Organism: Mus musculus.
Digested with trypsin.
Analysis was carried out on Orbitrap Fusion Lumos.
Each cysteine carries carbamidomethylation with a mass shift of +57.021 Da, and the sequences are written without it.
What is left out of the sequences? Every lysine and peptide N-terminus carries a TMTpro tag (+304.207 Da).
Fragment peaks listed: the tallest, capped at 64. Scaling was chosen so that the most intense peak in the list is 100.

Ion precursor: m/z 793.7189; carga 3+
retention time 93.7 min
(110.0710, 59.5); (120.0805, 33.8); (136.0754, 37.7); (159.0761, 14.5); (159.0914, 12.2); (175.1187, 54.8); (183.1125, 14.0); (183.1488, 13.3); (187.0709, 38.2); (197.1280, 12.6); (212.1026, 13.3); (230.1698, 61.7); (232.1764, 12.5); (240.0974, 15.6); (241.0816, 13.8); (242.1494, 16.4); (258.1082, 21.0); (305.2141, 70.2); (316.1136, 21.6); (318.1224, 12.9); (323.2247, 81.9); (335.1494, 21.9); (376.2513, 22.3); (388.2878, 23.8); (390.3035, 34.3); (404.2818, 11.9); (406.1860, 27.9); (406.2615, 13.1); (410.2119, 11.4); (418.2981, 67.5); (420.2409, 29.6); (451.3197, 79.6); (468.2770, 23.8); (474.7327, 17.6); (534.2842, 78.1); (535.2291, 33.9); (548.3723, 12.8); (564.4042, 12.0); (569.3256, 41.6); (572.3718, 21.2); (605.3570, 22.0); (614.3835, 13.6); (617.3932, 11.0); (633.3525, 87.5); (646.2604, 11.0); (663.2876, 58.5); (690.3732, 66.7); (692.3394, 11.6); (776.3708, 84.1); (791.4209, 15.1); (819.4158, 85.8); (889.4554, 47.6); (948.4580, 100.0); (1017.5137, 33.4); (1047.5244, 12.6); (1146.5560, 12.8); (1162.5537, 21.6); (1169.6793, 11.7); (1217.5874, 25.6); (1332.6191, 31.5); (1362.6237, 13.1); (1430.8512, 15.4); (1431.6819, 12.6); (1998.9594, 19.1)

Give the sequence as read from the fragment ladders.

A precursor at m/z 793.7189 with charge 3+ means a neutral mass of 2378.135 Da.

From the C-terminus, the y series, with water plus one proton (19.018) as its origin:
y1 175.1187: +156.1009 = R
y2 335.1494: +160.0307 = C(+57.02)
y3 406.1860: +71.0366 = A
y4 535.2291: +129.0431 = E
y5 663.2876: +128.0585 = Q
y6 776.3708: +113.0832 = L/I
y7 889.4554: +113.0846 = L/I
y8 1017.5137: +128.0583 = Q
y9 1146.5560: +129.0423 = E
y10 1217.5874: +71.0314 = A
y11 1332.6191: +115.0317 = D
y12 1431.6819: +99.0628 = V
Last y ion to MH+: 947.46 = a gap, left open

b series, N-terminal residue first, counted from a proton (1.007):
b1 420.2409: +419.2336 = D with the terminal +304.21
b2 534.2842: +114.0433 = N
b3 633.3525: +99.0683 = V
b4 690.3732: +57.0207 = G
b5 819.4158: +129.0426 = E
b6 948.4580: +129.0422 = E
b7 1047.5244: +99.0664 = V
b8 1162.5537: +115.0293 = D
b10 1362.6237: +200.0700 = a gap that could be A + E

Matched peptide: DNVGEEVDAEQLIQEACR. Calculated mass: 2378.134 Da. The mass differences alone cannot distinguish L from I.

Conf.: 99%
Peaks accounted for:
159.0761	GE-CO internal
175.1187	y1
187.0709	GE internal
240.0974	EQ-H2O internal
242.1494	QL internal
258.1082	EQ internal
305.2141	tag ion
316.1136	GEE internal
318.1224	y2-NH3
335.1494	y2
406.1860	y3
420.2409	b1
534.2842	b2
535.2291	y4
605.3570	a3
633.3525	b3
646.2604	y5-NH3
663.2876	y5
690.3732	b4
776.3708	y6
791.4209	a5
819.4158	b5
889.4554	y7
948.4580	b6
1017.5137	y8
1047.5244	b7
1146.5560	y9
1162.5537	b8
1217.5874	y10
1332.6191	y11
1362.6237	b10
1431.6819	y12